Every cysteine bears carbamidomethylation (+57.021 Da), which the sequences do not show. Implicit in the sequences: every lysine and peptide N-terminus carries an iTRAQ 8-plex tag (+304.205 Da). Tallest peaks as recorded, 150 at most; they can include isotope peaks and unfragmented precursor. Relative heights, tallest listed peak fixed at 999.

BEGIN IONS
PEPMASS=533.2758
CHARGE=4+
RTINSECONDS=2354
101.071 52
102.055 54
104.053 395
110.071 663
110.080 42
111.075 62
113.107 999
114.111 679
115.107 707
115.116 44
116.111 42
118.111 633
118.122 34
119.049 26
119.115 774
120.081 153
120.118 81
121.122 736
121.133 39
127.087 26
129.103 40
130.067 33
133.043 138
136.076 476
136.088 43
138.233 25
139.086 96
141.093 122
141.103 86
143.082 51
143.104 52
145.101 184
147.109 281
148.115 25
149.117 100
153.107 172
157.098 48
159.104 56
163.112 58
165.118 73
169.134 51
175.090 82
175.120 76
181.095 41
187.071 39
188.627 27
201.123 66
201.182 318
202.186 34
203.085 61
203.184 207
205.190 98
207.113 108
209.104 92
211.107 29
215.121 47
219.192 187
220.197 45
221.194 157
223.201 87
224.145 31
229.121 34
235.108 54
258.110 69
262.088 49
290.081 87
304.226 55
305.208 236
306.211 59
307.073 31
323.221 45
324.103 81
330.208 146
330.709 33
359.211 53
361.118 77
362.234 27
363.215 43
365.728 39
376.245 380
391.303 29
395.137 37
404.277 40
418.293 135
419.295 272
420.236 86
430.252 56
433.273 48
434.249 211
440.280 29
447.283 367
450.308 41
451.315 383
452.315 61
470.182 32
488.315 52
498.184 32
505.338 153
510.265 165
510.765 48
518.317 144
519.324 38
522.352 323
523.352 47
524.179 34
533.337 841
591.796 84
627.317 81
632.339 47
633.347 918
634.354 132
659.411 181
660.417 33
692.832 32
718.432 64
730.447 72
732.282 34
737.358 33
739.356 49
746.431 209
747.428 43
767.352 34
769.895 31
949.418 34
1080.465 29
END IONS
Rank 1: AAADLMAYCEAHAK
ID confidence: near certain
Chemical formula: C78[13C]14H148N24[15N]2O27S2
Matched intensity: 65%
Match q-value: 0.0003
Precursor neutral mass: 2129.074 Da
Residues whose order the peaks leave open: none
Annotation:
102.055: imm E
104.053: imm M
110.071: imm H
111.075: imm H iso1
113.107: tag reporter
114.111: tag reporter
115.107: tag reporter
115.116: tag reporter
116.111: tag reporter
118.111: tag reporter
118.122: tag reporter
119.115: tag reporter
120.118: tag reporter
121.122: tag reporter
133.043: imm C(cam)
136.076: imm Y
143.082: internal AA
175.090: internal MA-28
187.071: internal AD
203.085: internal MA
207.113: internal AY-28
209.104: internal AH
235.108: internal AY
290.081: internal CE
330.208: y3^2+
330.709: y3^2+ iso1
361.118: internal CEA
365.728: y4^2+
376.245: b1
395.137: internal AYC
419.295: a2
430.252: y5^2+
447.283: b2
451.315: y1
452.315: y1 iso1
510.265: y6^2+
510.765: y6^2+ iso1
518.317: b3
519.324: b3 iso1
522.352: y2
523.352: y2 iso1
524.179: internal AYCE
591.796: y7^2+
627.317: y8^2+
633.347: b4
634.354: b4 iso1
659.411: y3
660.417: y3 iso1
692.832: y9^2+
718.432: a5
730.447: y4
746.431: b5
747.428: b5 iso1

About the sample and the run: The sample originates from Capra hircus. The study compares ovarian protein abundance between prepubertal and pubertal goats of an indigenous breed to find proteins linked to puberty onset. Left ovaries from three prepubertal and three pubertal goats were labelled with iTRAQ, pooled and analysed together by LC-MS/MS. Conditions of this sample: strain: Anhui white goat; material: ovary; itraq mix: prepubertal and pubertal ovaries. The protease used was trypsin. Instrument used: Q Exactive HF.